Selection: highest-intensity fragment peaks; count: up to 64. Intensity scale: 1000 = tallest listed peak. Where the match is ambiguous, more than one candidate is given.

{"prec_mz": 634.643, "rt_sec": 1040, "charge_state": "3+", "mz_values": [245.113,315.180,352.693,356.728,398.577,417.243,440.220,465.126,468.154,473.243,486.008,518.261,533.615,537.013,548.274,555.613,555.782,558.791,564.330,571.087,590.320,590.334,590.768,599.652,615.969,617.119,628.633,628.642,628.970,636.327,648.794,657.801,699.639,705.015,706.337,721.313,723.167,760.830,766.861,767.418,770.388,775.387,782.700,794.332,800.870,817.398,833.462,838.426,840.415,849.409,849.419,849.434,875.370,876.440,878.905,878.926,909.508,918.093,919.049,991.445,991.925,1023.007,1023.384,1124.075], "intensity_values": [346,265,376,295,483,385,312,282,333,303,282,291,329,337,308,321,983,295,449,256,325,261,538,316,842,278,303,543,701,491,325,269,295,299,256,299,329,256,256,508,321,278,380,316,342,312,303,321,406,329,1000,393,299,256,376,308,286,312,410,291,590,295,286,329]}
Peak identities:
y5^2+ 352.693
b5-H2O 473.243
y8^2+ 555.782
y4 590.334
b10-H2O^2+ 590.768
precursor-H2O^3+ 628.642
precursor-NH3^3+ 628.970
y10^2+ 706.337
b12^2+ 721.313
y11^2+ 770.388
y13-H2O^2+ 840.415
y13^2+ 849.419
Possible identities:
#1 GFSAKWDYDKNEWKK | 0.99
Matched intensity: 25%; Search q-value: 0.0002; Protein: Cytochrome c oxidase subunit 4 isoform 1, mitochondrial (Cox4i1, P19783); Location: 155-169; Species: Mus musculus; Precursor neutral mass: 1900.907 Da; Residues whose order the peaks leave open: G1-F2, S3-A4, W6-D7, Y8-K10, W13-K15

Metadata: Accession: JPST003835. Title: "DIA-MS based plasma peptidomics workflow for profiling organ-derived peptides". Taxon: Mus musculus. Digestion protocol: none (no protease). Instrument = timsTOF HT.